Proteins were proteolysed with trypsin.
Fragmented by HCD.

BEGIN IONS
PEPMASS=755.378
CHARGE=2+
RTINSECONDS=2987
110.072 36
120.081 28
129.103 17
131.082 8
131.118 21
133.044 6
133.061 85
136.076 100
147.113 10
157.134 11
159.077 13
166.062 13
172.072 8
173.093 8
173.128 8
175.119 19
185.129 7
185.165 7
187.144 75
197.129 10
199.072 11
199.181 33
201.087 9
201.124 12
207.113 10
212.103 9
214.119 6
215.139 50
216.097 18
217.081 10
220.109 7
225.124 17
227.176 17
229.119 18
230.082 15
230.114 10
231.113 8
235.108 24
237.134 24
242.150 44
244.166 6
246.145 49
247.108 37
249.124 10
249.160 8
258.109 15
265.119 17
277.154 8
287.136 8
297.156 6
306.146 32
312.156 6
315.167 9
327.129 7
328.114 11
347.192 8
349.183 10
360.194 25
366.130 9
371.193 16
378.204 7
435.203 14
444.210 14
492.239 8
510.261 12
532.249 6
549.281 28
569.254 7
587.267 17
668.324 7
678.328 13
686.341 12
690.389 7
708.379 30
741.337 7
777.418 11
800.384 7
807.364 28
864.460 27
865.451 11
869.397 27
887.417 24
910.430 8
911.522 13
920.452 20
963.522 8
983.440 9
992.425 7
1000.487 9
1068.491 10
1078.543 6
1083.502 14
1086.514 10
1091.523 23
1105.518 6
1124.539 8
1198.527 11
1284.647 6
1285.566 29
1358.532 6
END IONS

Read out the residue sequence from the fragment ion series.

The precursor at m/z 755.378, charge 2+, has a neutral mass of 1508.741 Da.

The y series goes from the C-terminus, and its starting value is water plus a proton (19.018):
y1 133.061: +114.043 = N
y2 246.145: +113.084 = L/I
y3 347.192: +101.047 = T
y4 510.261: +163.069 = Y
Going from the last y ion to the whole peptide (MH+): 999.49 = a gap (residues unknown)

Reading from the N-terminal end, the b series starts at a proton (1.007):
b2 242.150: +241.143 = tentatively L/I + Q, order unknown
b3 371.193: +129.043 = E
b5 587.267: +216.074 = tentatively D + T, or E + S, order unknown
b6 686.341: +99.074 = V
b7 800.384: +114.043 = N
b8 887.417: +87.033 = S
b9 1000.487: +113.070 = L/I

Reading, N- to C-terminus: [gap 241.143]E[gap 216.074]VNSLYTLN (unresolved stretches are given as masses). Leu and Ile weigh the same, so both are written L.

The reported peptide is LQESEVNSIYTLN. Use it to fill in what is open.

Gap 241.143 -> LQ (241.143)
Gap 216.074 -> SE (216.075)
Calculated mass 1508.736 Da; observed 1508.741 Da.

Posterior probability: 99%
Interpreted peaks: 133.06 y1, 136.08 immonium Y, 225.12 b2-NH3, 229.12 y2-NH3, 242.15 b2, 246.15 y2, 297.16 internal NSI-H2O, 315.17 internal NSI, 347.19 y3, 360.19 internal IYT-H2O, 371.19 b3, 378.20 internal IYT, 510.26 y4, 569.25 b5-H2O, 587.27 b5, 668.32 b6-H2O, 686.34 b6, 800.38 b7, 869.40 b8-H2O, 887.42 b8, 1000.49 b9